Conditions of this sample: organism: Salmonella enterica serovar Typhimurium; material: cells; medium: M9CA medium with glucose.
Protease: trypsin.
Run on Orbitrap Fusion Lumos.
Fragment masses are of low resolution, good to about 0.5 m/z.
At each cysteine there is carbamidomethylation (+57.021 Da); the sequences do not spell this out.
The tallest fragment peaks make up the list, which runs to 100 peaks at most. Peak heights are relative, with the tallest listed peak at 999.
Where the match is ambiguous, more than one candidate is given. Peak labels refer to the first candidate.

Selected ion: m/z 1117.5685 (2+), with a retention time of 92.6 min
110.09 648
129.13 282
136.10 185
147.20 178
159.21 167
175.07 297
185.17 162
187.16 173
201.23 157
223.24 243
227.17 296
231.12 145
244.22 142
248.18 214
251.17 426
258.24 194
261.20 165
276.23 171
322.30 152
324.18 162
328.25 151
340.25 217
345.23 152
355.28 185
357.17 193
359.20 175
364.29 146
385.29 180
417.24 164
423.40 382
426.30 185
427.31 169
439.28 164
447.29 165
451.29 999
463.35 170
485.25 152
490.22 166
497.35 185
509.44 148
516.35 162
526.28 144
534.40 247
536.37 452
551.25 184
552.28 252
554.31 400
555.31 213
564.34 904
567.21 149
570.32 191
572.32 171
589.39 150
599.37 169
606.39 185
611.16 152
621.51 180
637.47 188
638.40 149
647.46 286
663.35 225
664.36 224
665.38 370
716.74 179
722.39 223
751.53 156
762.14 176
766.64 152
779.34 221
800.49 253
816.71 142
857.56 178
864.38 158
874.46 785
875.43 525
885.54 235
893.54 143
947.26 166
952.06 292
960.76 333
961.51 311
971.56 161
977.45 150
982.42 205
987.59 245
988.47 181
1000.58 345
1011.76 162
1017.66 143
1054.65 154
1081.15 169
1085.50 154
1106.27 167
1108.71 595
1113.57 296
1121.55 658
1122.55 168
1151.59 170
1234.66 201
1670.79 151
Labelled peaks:
175.07	y1 +R
322.30	y2 +F
893.54	y7
1121.55	y9 +PM
1234.66	y10 +L
1670.79	y14
960.76	y16++ +HL
1017.66	y17++ +L
201.23	b2 +SL
451.29	b4 +LH
665.38	b6 +LT
722.39	b7 +G
885.54	b8 +Y
1000.58	b9 +D
1113.57	b10 +L
647.46	b6-H2O
982.42	b9-H2O
536.37	a5
637.47	a6
857.56	a8
564.34	b5 or y4
1108.71	prec-H2O++
110.09	imm. H
136.10	imm. Y
1122.55	y9 isotope
Suggested sequence: SLLHLTGYDLPMSELQNFR, firm, 99%
Modified residues: none
Chemical formula: C100H156N26O30S
Mass error: +1.0 ppm
Share of listed intensity explained: 36%
Cleavages seen: 12 of 18
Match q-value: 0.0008
Measured neutral mass: 2233.122 Da
Peptide ends: one end was not made by the enzyme